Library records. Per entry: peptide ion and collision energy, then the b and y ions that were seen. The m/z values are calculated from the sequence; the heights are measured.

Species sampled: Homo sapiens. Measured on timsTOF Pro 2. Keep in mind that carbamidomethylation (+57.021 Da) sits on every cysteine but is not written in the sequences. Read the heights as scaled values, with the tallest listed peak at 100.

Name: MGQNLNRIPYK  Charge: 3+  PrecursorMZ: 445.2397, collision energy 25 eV
310.1761 | 44 y2
407.2289 | 75 y3
573.3250 | 28 y9 2+
601.8356 | 100 y10 2+
814.3988 | 47 b7
903.5411 | 11 y7
1017.5840 | 25 y8

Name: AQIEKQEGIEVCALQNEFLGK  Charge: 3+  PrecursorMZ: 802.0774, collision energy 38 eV
313.1870 | 63 b3
317.2183 | 16 y3
414.2165 | 72 b7 2+
442.2296 | 21 b4
442.7273 | 97 b8 2+
563.7906 | 65 b10 2+
570.3246 | 32 b5
590.2950 | 47 y10 2+
593.3293 | 16 y5
639.8292 | 74 y11 2+
698.3832 | 93 b6
707.3723 | 29 y6
827.4258 | 18 b7
835.4308 | 32 y7
884.4472 | 37 b8
948.5149 | 74 y8
970.9728 | 41 b17 2+
997.5313 | 37 b9
1019.5520 | 29 y9
1103.0647 | 100 y19 2+
1126.5739 | 16 b10
1179.5826 | 15 y10
1225.6423 | 15 b11

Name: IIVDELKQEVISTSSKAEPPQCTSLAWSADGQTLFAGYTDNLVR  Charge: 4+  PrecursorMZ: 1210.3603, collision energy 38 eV
274.1874 | 60 y2
685.3591 | 62 y12 2+
717.3890 | 38 y6
880.4523 | 64 y7
937.4738 | 27 y8
986.0359 | 77 b18 2+
1007.4869 | 14 y18 2+
1008.5109 | 66 y9
1068.5935 | 61 b9
1147.1179 | 32 b21 2+
1155.5793 | 100 y10
1268.6633 | 16 y11
1277.6571 | 97 b23 2+
1321.1731 | 34 b24 2+
1369.7111 | 39 y12
1377.7151 | 38 b25 2+
1413.2336 | 13 b26 2+
1549.7893 | 39 b28 2+
1554.7911 | 13 y14

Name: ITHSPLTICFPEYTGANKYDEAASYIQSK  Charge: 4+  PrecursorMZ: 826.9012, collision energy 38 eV
215.1390 | 27 b2
352.1979 | 22 b3
362.2034 | 84 y3
432.2529 | 35 b8 2+
439.2299 | 81 b4
475.2875 | 54 y4
512.2682 | 26 b9 2+
536.2827 | 30 b5
638.3508 | 31 y5
649.3668 | 45 b6
725.3828 | 45 y6
750.4145 | 55 b7
794.3861 | 12 y14 2+
796.4199 | 40 y7
822.8969 | 29 y15 2+
863.4985 | 44 b8
867.4570 | 57 y8
873.4207 | 57 y16 2+
894.9349 | 100 b16 2+
954.9523 | 58 y17 2+
996.4996 | 55 y9
1019.4736 | 55 y18 2+
1023.5292 | 11 b9
1068.0000 | 58 y19 2+
1111.5266 | 82 y10
1141.5342 | 23 y20 2+
1170.5975 | 39 b10
1219.5703 | 52 b21 2+
1221.5496 | 66 y21 2+
1274.5900 | 51 y11
1328.6155 | 44 y23 2+
1402.6849 | 26 y12

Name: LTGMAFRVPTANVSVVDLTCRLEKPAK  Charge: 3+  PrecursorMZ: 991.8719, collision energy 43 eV
315.2027 | 100 y3
443.2976 | 35 y4
608.3475 | 92 y10 2+
685.4243 | 12 y6
723.3821 | 66 b14 2+
777.4076 | 11 b7
1001.0435 | 37 y18 2+
1145.6135 | 51 b11
1266.1591 | 44 b23 2+
1330.2065 | 23 b24 2+
1330.7147 | 12 y11
1429.7832 | 30 y12
1445.7570 | 26 b14

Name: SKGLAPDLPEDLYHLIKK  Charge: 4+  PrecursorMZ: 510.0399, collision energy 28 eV
457.2769 | 16 b5
515.3082 | 16 y8 2+
579.8295 | 70 y9 2+
628.3559 | 100 y10 2+
669.3566 | 59 b7
782.4407 | 62 b8
1255.7045 | 48 y10